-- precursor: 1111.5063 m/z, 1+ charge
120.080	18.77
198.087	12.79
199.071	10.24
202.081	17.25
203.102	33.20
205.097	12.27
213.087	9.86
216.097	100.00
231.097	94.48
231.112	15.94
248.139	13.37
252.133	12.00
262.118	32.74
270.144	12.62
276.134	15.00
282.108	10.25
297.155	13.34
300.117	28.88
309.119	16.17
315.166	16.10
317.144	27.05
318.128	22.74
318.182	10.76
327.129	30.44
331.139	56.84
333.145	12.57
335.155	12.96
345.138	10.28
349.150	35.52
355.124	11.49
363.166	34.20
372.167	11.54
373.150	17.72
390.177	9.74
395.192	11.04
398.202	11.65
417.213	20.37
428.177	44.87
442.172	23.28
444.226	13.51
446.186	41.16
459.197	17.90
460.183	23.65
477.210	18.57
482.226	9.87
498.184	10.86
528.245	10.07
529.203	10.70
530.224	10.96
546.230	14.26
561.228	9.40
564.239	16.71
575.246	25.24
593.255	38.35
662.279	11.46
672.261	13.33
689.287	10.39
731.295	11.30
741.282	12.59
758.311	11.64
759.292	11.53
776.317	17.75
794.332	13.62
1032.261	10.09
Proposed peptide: TESQFNSIW (0.99)
Modified residues: none
Error: +0.8 ppm
Matched intensity: 47%
Backbone bonds with an ion: 6 of 8
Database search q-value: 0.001
Organism: Homo sapiens
Ions assigned:
120.080	18.77 immonium F
198.087	12.79 unassigned
199.071	10.24 unassigned
202.081	17.25 unassigned
203.102	33.20 a2
205.097	12.27 y1
213.087	9.86 unassigned
216.097	100.00 unassigned
231.097	94.48 b2
231.112	15.94 unassigned
248.139	13.37 unassigned
252.133	12.00 unassigned
262.118	32.74 unassigned
270.144	12.62 unassigned
276.134	15.00 unassigned
282.108	10.25 unassigned
297.155	13.34 int(NSI-H2O)
300.117	28.88 unassigned
309.119	16.17 unassigned
315.166	16.10 int(NSI)
317.144	27.05 unassigned
318.128	22.74 b3
318.182	10.76 y2
327.129	30.44 int(ESQ-H2O)
331.139	56.84 int(FNS-H2O)
333.145	12.57 unassigned
335.155	12.96 unassigned
345.138	10.28 int(ESQ)
349.150	35.52 int(FNS)
355.124	11.49 unassigned
363.166	34.20 int(SQF)
372.167	11.54 unassigned
373.150	17.72 unassigned
390.177	9.74 int(QFN)
395.192	11.04 unassigned
398.202	11.65 unassigned
417.213	20.37 unassigned
428.177	44.87 b4-H2O
442.172	23.28 unassigned
444.226	13.51 unassigned
446.186	41.16 b4
459.197	17.90 unassigned
460.183	23.65 unassigned
477.210	18.57 int(SQFN)
482.226	9.87 unassigned
498.184	10.86 unassigned
528.245	10.07 unassigned
529.203	10.70 unassigned
530.224	10.96 unassigned
546.230	14.26 unassigned
561.228	9.40 unassigned
564.239	16.71 unassigned
575.246	25.24 b5-H2O
593.255	38.35 b5
662.279	11.46 unassigned
672.261	13.33 unassigned
689.287	10.39 b6-H2O
731.295	11.30 unassigned
741.282	12.59 unassigned
758.311	11.64 unassigned
759.292	11.53 unassigned
776.317	17.75 b7-H2O
794.332	13.62 b7
1032.261	10.09 unassigned

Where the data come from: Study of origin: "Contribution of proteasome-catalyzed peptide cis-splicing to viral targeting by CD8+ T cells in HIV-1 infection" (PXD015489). Organism of origin: Homo sapiens. The study asks whether proteasome-catalyzed peptide cis-splicing generates HLA class I-bound HIV-1 epitopes on infected cells. HLA-I peptides were immunoprecipitated from HIV-1-infected and uninfected human cell lines (C8166 T cells and CD4.221 single HLA allele transfectants) and sequenced de novo by LC-MS/MS to find spliced viral peptides. Conditions of this sample: strain: C8166; material: T cell line cells; treatment: uninfected; extract: HLA class I-bound peptides (W6/32 immunoprecipitation). No protease step here; the peptides were measured undigested. Run on Orbitrap Fusion Lumos.